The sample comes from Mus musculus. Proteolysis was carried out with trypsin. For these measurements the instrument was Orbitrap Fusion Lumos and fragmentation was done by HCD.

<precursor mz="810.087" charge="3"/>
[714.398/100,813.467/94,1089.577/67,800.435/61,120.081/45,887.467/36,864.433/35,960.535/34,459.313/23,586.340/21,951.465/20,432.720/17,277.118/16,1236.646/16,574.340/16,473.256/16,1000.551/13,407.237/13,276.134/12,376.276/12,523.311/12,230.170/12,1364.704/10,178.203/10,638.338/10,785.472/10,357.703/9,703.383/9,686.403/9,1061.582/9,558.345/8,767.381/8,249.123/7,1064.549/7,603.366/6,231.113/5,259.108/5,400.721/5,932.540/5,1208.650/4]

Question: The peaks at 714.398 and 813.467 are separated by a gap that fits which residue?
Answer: gap=99.069; residue=valine (V); residue mass=99.068

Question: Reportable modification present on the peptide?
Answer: Yes - a TMT 6/10/11-plex tag on the N-terminus, oxidation on M15 and a TMT 6/10/11-plex tag on K16.

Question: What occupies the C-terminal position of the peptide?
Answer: Lysine, symbol K.

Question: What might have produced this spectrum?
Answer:
1. [+229.1629]-ENLQVFEFQLSPEDM[+15.9949]K[+229.1629] | almost certain

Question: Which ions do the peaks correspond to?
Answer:
* 120.081 = imm. F
* 230.170 = intact tag
* 249.123 = int. FE-CO
* 259.108 = int. FE-H2O
* 276.134 = int. FQ
* 277.118 = int. FE
* 376.276 = y1
* 400.721 = y5-CH4SO^2
* 432.720 = y5^2
* 459.313 = y2-CH4SO
* 473.256 = b2
* 523.311 = y2
* 558.345 = a3
* 574.340 = y3-CH4SO
* 586.340 = b3
* 638.338 = y3
* 686.403 = a4
* 703.383 = y4-CH4SO
* 714.398 = b4
* 767.381 = y4
* 785.472 = a5
* 800.435 = y5-CH4SO
* 813.467 = b5
* 864.433 = y5
* 887.467 = y6-CH4SO
* 932.540 = a6
* 951.465 = y6
* 960.535 = b6
* 1000.551 = y7-CH4SO
* 1061.582 = a7
* 1064.549 = y7
* 1089.577 = b7
* 1208.650 = a8
* 1236.646 = b8
* 1364.704 = b9

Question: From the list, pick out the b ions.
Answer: b2, b3, b4, b5, b6, b7, b8 and b9.

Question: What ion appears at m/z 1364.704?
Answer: Peak at m/z 1364.704, assigned b9: the first 9 residues (ENLQVFEFQ), charge 1+.

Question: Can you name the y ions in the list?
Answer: y1, y2, y3, y4, y5, y6 and y7.